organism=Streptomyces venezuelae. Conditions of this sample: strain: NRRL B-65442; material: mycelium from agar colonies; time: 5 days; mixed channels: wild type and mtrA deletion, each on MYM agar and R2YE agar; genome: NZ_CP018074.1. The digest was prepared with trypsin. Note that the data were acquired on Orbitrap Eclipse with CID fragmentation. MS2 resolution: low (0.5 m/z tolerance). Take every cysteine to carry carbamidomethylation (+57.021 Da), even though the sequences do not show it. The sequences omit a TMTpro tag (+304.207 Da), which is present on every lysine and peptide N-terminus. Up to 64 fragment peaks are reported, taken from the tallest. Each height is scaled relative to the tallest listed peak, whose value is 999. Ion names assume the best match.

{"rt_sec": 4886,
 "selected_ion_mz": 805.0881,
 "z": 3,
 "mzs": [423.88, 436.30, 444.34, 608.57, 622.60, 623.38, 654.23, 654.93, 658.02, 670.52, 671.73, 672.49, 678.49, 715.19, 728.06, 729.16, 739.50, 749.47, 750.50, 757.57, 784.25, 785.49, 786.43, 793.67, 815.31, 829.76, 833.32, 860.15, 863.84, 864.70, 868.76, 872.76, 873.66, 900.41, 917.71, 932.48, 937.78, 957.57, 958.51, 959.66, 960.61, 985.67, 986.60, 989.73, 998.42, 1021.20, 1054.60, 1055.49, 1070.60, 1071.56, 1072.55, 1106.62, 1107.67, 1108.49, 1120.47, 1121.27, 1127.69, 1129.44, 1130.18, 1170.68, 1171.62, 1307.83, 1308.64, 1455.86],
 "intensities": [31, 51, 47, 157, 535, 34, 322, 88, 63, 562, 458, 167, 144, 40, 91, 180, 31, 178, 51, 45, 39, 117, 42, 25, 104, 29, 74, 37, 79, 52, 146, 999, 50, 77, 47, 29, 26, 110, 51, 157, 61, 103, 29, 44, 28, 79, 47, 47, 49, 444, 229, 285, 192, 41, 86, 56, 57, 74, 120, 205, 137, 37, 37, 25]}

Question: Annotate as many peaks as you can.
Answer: 444.34 [y4] | 670.52 [y6 +PE] | 785.49 [y7 +D] | 900.41 [y8 +D] | 957.57 [y9 +G] | 1071.56 [y10 +N] | 1170.68 [y11 +V] | 1307.83 [y12 +H] | 654.23 [y12^2] | 728.06 [y13^2 +F] | 868.76 [y16^2 +API] | 989.73 [y18^2 +IE] | 436.30 [b1 +M] | 678.49 [b3 +IE] | 749.47 [b4 +A] | 959.66 [b6 +PI] | 1106.62 [b7 +F] | 729.16 [b10^2 +HVN] | 757.57 [b11^2 +G] | 815.31 [b12^2 +D] | 872.76 [b13^2 +D] | 985.67 [b15^2 +PE] | 1021.20 [b16^2 +A] | 1070.60 [b17^2 +V] | 1120.47 [b18^2 +V] | 1054.60 [y10-NH3] | 622.60 [b8^2 or y17^3] | 750.50 [b4+i] | 786.43 [y7+i] | 958.51 [y9+i] | 960.61 [b6+i] | 1072.55 [y10+i] | 1107.67 [b7+i] | 1171.62 [y11+i] | 1308.64 [y12+i]

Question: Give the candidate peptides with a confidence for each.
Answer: MIEAPIFHVNGDDPEAVVR, almost certain, 99%

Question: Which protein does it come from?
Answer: Multifunctional 2-oxoglutarate metabolism enzyme (kgd, A0A5P2D571), residues 784 to 802.

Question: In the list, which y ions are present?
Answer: y4, y6, y7, y8, y9, y10, y11, y12, y13, y16 and y18.

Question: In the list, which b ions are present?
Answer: b1, b3, b4, b6, b7, b10, b11, b12, b13, b15, b16, b17 and b18.

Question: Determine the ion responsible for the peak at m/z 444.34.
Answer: Peak m/z 444.34 -> y4: the last 4 residues (AVVR), charge 1+.